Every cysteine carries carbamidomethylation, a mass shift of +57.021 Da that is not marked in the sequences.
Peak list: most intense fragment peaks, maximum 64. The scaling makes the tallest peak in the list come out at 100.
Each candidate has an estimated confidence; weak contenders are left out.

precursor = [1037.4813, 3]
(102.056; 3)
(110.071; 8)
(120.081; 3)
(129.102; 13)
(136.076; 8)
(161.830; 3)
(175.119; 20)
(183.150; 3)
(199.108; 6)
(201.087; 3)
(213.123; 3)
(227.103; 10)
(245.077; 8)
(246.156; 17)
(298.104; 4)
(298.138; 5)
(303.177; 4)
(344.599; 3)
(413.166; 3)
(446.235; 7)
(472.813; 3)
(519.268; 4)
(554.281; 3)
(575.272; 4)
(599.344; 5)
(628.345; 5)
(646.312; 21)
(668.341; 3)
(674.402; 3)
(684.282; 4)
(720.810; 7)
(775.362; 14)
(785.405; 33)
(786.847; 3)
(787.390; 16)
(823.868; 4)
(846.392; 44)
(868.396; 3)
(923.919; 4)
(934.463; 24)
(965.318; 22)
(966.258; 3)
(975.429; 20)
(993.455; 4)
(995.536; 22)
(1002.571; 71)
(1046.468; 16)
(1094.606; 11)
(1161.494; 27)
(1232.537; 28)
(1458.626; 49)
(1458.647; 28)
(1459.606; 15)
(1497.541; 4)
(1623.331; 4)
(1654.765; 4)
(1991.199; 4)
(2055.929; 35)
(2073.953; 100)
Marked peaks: {"y1 +R": 175.119, "y2 +A": 246.156, "y4 +AE": 446.235, "y5 +E": 575.272, "y6 +A": 646.312, "y7 +E": 775.362, "y8 +A": 846.392, "y9 +E": 975.429, "y10 +A": 1046.468, "y11 +D": 1161.494, "y12 +A": 1232.537, "y14 +PE": 1458.626, "y15²⁺ +N": 786.847, "b5": 599.344, "b7 +GE": 785.405, "b9 +PI": 995.536, "b10 +V": 1094.606, "y14-H2O²⁺": 720.810, "internal EP-CO": 199.108, "internal EA": 201.087, "internal EP": 227.103, "internal ED": 245.077, "internal PEA": 298.138, "internal EGEP": 413.166, "internal PIVED": 554.281, "imm. E": 102.056}
ID: KIEVEGEPIVEDEANPEADAEAEAEAEAR [secure, 99%]
PTMs: none; Theoretical neutral mass: 3109.4211 Da; Explained intensity: 48%; Backbone bonds with an ion: 17 of 28; Protein's organism: Trypanosoma brucei; Observed mass: 3109.422 Da

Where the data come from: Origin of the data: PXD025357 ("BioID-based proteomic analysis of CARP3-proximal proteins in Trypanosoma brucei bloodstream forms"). Origin (species): Trypanosoma brucei. Sample conditions: material: cells; time: bloodstream form. For digestion, trypsin was used. The data come from Q Exactive. Processing: isotope clusters collapsed and converted to charge 1; other peaks left as measured.